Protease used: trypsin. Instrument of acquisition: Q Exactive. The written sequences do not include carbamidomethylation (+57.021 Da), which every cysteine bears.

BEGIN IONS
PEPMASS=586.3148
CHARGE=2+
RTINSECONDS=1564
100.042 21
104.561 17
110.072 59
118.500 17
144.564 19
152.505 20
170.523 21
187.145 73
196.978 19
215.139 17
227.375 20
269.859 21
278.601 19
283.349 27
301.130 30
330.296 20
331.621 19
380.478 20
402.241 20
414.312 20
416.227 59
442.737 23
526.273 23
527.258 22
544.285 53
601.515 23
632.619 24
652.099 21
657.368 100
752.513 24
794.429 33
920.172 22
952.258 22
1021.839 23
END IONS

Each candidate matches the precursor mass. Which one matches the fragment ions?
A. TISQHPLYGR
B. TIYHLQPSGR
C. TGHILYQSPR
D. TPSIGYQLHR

TIYHLQPSGR (B). In terms of matched b and y ions, the counts are 1 for A, 5 for B, 0 for C and 0 for D.

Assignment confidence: very high
Identified fragments: imm H 110.072, a2 187.145, b2 215.139, int(YH) 301.130, y4 416.227, y5-H2O 526.273, y5-NH3 527.258, y5 544.285, y6 657.368, y7 794.429